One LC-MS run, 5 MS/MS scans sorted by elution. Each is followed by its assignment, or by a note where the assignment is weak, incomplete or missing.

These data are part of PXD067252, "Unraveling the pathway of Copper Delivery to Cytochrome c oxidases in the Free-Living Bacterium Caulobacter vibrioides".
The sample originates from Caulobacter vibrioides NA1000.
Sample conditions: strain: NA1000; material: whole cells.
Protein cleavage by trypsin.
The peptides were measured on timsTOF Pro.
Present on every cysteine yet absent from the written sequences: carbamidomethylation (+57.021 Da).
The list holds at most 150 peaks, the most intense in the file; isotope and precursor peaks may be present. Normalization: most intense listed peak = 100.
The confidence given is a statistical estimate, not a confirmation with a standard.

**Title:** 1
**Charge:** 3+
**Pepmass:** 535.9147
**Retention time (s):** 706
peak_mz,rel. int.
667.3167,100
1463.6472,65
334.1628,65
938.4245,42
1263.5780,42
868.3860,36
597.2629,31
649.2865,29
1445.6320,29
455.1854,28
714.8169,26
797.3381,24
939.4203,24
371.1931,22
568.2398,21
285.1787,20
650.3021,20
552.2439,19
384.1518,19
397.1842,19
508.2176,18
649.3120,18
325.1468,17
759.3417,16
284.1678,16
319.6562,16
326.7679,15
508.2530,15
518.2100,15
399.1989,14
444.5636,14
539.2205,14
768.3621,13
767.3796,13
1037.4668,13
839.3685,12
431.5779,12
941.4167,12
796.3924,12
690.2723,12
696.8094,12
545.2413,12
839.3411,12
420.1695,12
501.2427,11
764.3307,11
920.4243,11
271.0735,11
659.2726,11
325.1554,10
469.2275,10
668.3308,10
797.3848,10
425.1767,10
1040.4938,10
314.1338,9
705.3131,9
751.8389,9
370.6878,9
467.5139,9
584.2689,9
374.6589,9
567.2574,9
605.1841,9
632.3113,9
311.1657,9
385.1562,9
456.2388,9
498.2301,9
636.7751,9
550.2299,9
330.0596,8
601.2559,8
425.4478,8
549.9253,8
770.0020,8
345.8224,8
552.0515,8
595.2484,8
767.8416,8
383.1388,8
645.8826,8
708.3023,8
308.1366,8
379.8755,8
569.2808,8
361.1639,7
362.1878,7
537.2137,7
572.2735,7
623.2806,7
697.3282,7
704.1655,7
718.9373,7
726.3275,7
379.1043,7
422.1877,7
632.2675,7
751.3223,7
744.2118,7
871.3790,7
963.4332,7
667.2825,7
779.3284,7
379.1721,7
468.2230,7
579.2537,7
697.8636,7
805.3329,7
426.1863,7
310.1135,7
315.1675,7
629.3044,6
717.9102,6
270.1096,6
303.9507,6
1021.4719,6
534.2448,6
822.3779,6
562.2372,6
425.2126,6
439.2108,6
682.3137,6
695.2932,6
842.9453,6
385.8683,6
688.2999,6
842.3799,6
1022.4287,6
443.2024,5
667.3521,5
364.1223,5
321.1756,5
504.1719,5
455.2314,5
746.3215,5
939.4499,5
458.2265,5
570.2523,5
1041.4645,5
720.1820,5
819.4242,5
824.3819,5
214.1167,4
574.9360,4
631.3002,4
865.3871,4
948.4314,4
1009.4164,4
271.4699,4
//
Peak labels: 284.1678 y2 +HK | 399.1989 y3 +N(deam) | 570.2523 y5 +NG | 667.3167 y6 +P | 334.1628 y6 2+ | 839.3685 y8 +GD | 938.4245 y9 +V | 1263.5780 y12 +SHT | 696.8094 y13 2+ +E | 1463.6472 y14 +A | 767.8416 y15 2+ +A | 214.1167 b3 +AAA | 567.2574 b6 +ESH | 767.3796 b8 +TV | 824.3819 b9 +G | 764.3307 y7-H2O | 920.4243 y9-H2O | 1021.4719 y10-H2O | 623.2806 y12-H2O 2+ | 688.2999 y13-NH3 2+ | 1445.6320 y14-H2O | 759.3417 y15-NH3 2+ | 325.1468 b4-H2O | 650.3021 b7-H2O | 796.3924 a9 | 270.1096 int GDP | 310.1135 int GN(deam)H | 384.1518 int GDPN | 425.1767 int AESH | 425.2126 int SHTV | 455.1854 int ESHT | 385.1562 int GDPN isotope | 939.4203 y9 isotope
Top candidate: AAAESHTVGDPNGN(deam)HK [0.65]; AAAESHTVGDPN(deam)GNHK [0.30]

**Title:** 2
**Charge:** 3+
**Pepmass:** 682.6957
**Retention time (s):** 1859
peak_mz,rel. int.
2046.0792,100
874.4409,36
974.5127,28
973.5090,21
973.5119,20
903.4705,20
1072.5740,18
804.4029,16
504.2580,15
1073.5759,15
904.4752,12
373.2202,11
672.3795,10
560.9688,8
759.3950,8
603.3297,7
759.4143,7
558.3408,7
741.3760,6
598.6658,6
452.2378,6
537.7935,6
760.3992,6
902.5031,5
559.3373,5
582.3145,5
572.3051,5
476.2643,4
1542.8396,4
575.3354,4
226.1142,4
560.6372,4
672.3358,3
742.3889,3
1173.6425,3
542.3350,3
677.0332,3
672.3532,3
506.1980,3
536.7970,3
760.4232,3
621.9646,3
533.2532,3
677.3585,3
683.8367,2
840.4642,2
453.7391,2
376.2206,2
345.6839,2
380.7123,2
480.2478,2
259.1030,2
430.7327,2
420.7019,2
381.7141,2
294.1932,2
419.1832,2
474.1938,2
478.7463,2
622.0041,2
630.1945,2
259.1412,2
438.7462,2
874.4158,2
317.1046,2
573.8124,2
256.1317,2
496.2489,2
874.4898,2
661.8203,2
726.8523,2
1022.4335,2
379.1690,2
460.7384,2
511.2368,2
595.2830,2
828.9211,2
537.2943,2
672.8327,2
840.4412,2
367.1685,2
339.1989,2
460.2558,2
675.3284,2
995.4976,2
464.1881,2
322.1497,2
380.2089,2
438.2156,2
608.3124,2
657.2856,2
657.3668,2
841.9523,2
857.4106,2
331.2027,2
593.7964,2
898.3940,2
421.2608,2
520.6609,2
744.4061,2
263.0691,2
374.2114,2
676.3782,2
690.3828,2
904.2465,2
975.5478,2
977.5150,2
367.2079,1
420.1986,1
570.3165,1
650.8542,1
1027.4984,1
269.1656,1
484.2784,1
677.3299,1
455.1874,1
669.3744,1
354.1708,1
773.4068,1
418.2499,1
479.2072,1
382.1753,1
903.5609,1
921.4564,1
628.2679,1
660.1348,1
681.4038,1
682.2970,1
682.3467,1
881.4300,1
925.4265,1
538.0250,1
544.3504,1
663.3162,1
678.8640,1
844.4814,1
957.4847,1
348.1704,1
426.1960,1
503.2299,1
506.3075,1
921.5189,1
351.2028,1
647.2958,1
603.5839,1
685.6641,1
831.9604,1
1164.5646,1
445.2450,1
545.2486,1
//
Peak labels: 373.2202 y3 +PTR | 558.3408 y5 +GK | 672.3795 y6 +N | 759.4143 y7 +S | 380.2089 y7 2+ | 874.4409 y8 +D | 973.5090 y9 +V | 1072.5740 y10 +V | 536.7970 y10 2+ | 572.3051 y11 2+ +A | 678.8640 y13 2+ +NV | 1542.8396 y15 +VS | 840.4412 y16 2+ +H | 622.0041 y18 3+ +AL | 504.2580 b5 | 603.3297 b6 +V | 345.6839 b7 2+ +S | 804.4029 b8 +N | 903.4705 b9 +V | 452.2378 b9 2+ | 974.5127 b10 +A | 259.1412 y2-NH3 | 742.3889 y7-NH3 | 857.4106 y8-NH3 | 672.3532 b7-H2O | 957.4847 b10-NH3 | 478.7463 b10-H2O 2+ | 828.9211 b17-NH3 2+ | 226.1142 a3 | 476.2643 a5 | 575.3354 a6 | 677.0332 prec-NH3 3+ | 2046.0792 prec | 259.1030 int SNG | 537.2943 y10 2+ isotope | 760.4232 y7 isotope | 904.4752 b9 isotope | 1073.5759 y10 isotope
Top candidate: (pyro)-EAALHVSNVAVVDSNGKPTR [0.75]

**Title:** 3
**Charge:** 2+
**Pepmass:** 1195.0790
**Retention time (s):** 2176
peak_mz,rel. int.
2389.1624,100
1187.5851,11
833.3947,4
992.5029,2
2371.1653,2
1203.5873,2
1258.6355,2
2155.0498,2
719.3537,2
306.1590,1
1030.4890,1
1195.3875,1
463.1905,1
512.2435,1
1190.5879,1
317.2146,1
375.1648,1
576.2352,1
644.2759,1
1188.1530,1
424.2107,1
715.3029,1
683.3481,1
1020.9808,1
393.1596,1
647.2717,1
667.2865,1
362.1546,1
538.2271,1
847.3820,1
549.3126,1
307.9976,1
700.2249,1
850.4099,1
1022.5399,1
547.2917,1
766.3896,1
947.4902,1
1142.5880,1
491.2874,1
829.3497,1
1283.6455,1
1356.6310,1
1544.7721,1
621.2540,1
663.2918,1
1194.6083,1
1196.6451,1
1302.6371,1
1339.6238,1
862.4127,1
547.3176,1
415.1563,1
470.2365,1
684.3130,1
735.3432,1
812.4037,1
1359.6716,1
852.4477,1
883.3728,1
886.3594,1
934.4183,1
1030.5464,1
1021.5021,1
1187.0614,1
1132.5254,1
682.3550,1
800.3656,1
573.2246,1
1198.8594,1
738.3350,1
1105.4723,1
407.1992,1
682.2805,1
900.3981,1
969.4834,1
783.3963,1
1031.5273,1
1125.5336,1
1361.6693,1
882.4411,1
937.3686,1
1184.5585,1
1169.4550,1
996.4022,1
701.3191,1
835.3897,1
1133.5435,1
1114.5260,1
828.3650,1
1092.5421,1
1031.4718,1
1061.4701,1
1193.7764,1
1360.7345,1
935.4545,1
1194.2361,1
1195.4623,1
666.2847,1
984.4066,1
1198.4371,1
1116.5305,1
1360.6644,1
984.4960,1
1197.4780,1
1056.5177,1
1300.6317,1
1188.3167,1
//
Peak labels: 306.1590 y2 +MR | 719.3537 y7 | 833.3947 y8 +N | 1187.5851 y12 | 1258.6355 y13 +A | 1359.6716 y14 +T | 992.5029 y21 2+ | 2155.0498 y23 +NG | 1030.4890 b11 | 1356.6310 b15 | 935.4545 y20-NH3 2+ | 573.2246 b6-NH3 | 644.2759 b7-NH3 | 828.3650 b9-H2O | 829.3497 b9-NH3 | 900.3981 b10-NH3 | 1114.5260 b12-NH3 | 1184.5585 b13-H2O | 1339.6238 b15-NH3 | 2389.1624 prec | 1360.6644 y14 isotope
Top candidate: YANGPSAGQAITAPGSLNGN(deam)GLAMR [0.80]

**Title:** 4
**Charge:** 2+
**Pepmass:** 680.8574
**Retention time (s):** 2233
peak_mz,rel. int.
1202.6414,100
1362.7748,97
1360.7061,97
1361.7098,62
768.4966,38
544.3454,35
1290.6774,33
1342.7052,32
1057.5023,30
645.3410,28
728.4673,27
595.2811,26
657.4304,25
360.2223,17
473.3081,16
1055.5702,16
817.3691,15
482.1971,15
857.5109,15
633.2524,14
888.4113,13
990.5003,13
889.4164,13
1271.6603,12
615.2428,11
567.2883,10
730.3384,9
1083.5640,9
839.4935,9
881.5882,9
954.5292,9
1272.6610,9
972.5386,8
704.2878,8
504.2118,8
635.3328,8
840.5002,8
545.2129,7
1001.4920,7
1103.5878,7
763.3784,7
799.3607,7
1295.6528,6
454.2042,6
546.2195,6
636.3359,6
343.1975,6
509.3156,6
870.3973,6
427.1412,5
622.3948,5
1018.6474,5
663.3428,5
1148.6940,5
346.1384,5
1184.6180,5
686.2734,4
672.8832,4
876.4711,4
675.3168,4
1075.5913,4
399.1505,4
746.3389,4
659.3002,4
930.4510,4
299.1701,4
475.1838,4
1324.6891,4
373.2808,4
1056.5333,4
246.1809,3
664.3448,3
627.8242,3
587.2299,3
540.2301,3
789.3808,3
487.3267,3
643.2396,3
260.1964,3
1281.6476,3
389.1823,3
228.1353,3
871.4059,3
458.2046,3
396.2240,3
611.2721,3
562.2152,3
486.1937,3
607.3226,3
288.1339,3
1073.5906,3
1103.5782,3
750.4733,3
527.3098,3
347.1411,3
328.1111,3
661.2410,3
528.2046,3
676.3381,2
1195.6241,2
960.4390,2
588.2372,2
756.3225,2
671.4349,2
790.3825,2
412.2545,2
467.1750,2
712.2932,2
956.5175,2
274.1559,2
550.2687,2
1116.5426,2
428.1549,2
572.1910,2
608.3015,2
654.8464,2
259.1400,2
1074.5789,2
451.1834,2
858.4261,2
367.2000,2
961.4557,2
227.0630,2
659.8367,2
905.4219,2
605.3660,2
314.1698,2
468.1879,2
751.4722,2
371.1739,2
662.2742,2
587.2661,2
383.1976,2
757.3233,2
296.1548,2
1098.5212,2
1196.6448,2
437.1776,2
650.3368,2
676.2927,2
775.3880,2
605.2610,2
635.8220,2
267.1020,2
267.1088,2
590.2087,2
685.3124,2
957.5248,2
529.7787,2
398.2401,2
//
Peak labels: 246.1809 y2 +VK | 360.2223 y3 +N | 473.3081 y4 +I | 544.3454 y5 +A | 657.4304 y6 +L | 728.4673 y7 +A | 857.5109 y8 +E | 972.5386 y9 +D | 1055.5702 y10 +T(-h2o) | 1202.6414 y11 +F | 645.3410 y12 2+ +S | 389.1823 b4 | 504.2118 b5 +D | 633.2524 b6 +E | 704.2878 b7 +A | 817.3691 b8 +L | 888.4113 b9 +A | 1001.4920 b10 +I | 343.1975 y3-NH3 | 839.4935 y8-H2O | 954.5292 y9-H2O | 1271.6603 y12-H2O | 288.1339 b3-H2O | 371.1739 b4-H2O | 486.1937 b5-H2O | 615.2428 b6-H2O | 686.2734 b7-H2O | 799.3607 b8-H2O | 870.3973 b9-H2O | 1098.5212 b11-NH3 | 605.2610 a6 | 676.2927 a7 | 789.3808 a8 | 1360.7061 prec | 228.1353 int IN | 299.1701 int AIN | 314.1698 int EAL | 328.1111 int T(-h2o)DE | 346.1384 int FT(-h2o)D | 398.2401 int AINV | 399.1505 int T(-h2o)DEA | 412.2545 int LAIN | 475.1838 int FT(-h2o)DE | 790.3825 a8 isotope | 840.5002 y8-H2O isotope | 871.4059 b9-H2O isotope | 889.4164 b9 isotope | 1272.6610 y12-H2O isotope | 1361.7098 prec isotope
Top candidate: ASFT(-h2o)DEALAINVK [0.80]; ASFTD(-h2o)EALAINVK [0.05]

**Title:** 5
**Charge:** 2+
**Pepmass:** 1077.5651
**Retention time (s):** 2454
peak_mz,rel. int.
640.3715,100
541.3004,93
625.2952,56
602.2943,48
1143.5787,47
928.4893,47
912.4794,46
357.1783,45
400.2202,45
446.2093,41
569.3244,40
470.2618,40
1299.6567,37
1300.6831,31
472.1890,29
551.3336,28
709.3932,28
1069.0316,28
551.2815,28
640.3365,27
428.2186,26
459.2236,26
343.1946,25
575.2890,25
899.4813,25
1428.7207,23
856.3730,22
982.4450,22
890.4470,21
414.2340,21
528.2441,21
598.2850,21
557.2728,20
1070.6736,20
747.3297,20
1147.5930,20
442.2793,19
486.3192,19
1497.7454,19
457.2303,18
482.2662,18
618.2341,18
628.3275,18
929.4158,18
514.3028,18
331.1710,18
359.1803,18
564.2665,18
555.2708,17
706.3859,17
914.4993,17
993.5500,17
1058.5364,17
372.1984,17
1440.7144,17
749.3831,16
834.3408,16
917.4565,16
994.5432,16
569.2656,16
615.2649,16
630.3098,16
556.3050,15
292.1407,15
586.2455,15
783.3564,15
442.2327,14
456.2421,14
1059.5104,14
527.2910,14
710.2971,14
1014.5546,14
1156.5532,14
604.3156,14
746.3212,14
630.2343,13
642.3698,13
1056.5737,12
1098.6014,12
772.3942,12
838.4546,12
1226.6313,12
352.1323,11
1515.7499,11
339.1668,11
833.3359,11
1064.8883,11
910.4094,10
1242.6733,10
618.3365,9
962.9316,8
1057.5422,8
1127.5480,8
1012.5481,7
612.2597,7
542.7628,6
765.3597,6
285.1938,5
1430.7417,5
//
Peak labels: none
Top candidate: unidentified